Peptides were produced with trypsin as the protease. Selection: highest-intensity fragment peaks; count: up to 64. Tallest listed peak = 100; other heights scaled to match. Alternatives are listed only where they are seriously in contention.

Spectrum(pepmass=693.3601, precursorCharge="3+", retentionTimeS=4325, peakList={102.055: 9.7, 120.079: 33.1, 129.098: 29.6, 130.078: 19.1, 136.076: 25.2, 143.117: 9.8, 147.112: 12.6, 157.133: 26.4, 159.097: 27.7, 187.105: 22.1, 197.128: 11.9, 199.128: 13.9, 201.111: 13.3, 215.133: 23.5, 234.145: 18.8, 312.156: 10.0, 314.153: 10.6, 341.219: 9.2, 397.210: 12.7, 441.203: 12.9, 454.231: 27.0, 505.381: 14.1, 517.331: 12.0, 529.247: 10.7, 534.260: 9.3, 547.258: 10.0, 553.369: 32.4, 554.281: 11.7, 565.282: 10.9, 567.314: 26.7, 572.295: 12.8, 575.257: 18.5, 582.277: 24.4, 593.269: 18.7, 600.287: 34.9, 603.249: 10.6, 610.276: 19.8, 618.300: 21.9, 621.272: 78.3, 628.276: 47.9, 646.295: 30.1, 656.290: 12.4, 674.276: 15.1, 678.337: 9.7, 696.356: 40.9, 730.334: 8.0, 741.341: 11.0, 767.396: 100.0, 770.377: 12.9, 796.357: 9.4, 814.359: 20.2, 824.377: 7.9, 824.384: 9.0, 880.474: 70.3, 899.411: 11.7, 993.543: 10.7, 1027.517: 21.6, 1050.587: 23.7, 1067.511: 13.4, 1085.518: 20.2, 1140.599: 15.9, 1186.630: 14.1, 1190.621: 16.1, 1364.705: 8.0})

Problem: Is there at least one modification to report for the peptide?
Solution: No, there is none to report.

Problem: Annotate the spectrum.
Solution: y1 +K = 147.112 | y2 +S = 234.145 | y3 +Y = 397.210 | y4 +G = 454.231 | y5 +L = 567.314 | y6 +E = 696.356 | y7 +A = 767.396 | y8 +L = 880.474 | y10 +GI = 1050.587 | b2 +VS = 187.105 | b8 = 814.359 | b11 +LTG = 1085.518 | y6-H2O = 678.337 | b6-H2O = 610.276 | b8-H2O = 796.357 | b11-H2O = 1067.511 | b14-H2O = 1364.705 | immonium E = 102.055 | immonium Y = 136.076

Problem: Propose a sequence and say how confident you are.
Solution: VSPTDQGELTGILAELGYSK
ID confidence: firm, 99%

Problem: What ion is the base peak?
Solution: m/z: 767.396 | Ion: y7 | Description: the last 7 residues (AELGYSK), charge 1+